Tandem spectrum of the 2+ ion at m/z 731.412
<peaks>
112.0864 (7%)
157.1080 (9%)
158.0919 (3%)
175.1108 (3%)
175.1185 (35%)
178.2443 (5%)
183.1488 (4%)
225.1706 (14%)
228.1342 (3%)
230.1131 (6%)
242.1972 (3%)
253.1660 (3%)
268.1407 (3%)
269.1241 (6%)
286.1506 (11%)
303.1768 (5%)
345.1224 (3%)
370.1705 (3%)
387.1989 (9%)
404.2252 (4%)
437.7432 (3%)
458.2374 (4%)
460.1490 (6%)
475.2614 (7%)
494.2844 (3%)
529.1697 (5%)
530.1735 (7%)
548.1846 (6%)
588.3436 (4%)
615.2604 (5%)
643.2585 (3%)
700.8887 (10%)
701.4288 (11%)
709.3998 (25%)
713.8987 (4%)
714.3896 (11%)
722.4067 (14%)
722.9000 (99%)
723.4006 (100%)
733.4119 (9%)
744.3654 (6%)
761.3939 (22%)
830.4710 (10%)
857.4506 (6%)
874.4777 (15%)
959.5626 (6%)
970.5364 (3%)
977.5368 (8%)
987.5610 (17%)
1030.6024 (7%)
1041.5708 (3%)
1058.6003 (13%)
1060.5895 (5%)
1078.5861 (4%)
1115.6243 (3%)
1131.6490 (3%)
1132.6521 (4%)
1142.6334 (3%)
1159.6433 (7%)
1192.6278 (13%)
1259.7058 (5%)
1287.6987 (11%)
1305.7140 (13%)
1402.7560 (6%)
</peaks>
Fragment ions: y(1) +R = 175.1185, y(2) +Q = 303.1768, y(3) +T = 404.2252, y(4) +A = 475.2614, y(5) +L = 588.3436, y(6) +L = 701.4288, y(7) +E = 830.4710, y(8) +F = 977.5368, y(9) +T = 1078.5861, y(10) +N = 1192.6278, y(11) +I = 1305.7140, b(6) = 761.3939, b(7) +L = 874.4777, b(7)++ = 437.7432, b(8) +L = 987.5610, b(8)++ = 494.2844, b(9) +A = 1058.6003, b(10) +T = 1159.6433, b(11) +Q = 1287.6987, y(1)-H2O = 157.1080, y(1)-NH3 = 158.0919, y(2)-NH3 = 286.1506, y(3)-NH3 = 387.1989, y(4)-NH3 = 458.2374, b(2)-NH3 = 253.1660, b(6)-NH3 = 744.3654, b(7)-NH3 = 857.4506, b(8)-NH3 = 970.5364, b(9)-NH3 = 1041.5708, a(2) = 242.1972, a(8) = 959.5626, a(9) = 1030.6024, a(10) = 1131.6490, a(11) = 1259.7058, p-H2O++ = 722.4067, p-NH3++ = 722.9000, internal IN = 228.1342, internal TQ = 230.1131, imm R-NH3 = 112.0864, p-NH3++ iso1 = 723.4006, a(10) iso1 = 1132.6521
Likeliest peptide: RINTFELLATQR (very strong)
Theoretical neutral mass: 1460.8100 Da
Intensity explained: 78%
Bond coverage: 11 of 11
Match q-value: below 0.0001
Observed mass: 1460.809 Da

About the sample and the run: The sample is from Prevotella intermedia ATCC 25611 = DSM 20706. Sample conditions: strain: ATCC 25611; medium: brain-heart infusion and tryptic soy broth with hemin, vitamin K and cysteine; time: 24 h growth. Digestion was done with trypsin. Run on Orbitrap Fusion Lumos.